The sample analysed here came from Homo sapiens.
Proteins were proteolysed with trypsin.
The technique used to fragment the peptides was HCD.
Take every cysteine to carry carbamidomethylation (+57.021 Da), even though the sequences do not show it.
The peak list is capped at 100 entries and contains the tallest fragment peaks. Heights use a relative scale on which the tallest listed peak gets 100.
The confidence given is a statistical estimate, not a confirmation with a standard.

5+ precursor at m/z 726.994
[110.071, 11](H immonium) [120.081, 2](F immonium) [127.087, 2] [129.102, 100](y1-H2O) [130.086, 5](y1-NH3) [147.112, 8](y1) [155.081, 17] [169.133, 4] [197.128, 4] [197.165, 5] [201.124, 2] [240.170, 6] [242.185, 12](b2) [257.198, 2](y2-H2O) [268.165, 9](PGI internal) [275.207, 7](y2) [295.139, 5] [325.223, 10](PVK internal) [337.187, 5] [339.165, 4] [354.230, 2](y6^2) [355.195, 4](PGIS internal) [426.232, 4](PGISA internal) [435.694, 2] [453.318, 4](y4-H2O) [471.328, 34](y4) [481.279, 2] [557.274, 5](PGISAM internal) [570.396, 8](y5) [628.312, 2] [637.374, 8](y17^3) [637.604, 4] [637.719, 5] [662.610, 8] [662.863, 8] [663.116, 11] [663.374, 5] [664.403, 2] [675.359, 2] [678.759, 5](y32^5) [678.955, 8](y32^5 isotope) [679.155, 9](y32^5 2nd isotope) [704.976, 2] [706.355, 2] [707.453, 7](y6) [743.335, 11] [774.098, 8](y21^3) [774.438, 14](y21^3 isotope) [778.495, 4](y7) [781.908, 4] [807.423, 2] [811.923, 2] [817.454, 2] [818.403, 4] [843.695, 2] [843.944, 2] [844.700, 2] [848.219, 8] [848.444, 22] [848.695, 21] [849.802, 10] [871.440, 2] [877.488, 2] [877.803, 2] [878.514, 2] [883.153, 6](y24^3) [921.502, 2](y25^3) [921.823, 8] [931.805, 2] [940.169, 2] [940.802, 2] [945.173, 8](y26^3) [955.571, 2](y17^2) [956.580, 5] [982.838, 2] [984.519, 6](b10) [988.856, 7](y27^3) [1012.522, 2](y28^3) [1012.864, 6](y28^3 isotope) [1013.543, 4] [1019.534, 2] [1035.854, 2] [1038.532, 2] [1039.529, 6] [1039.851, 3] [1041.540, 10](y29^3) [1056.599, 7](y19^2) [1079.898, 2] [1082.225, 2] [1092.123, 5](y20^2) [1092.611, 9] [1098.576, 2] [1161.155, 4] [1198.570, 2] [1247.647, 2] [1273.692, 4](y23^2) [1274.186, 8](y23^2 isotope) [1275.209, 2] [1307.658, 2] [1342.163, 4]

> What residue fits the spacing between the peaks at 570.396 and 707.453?
The gap is 137.057, which matches histidine (H), residue mass 137.059.

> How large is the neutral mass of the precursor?
3629.934 Da, found by subtracting 1.00728 from the m/z and multiplying the difference by 5.

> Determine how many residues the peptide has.
Length: 34 residues.

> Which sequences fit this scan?
  IKPGISAMADTPEHASDYLRPLLSFAAAHVPVKK, high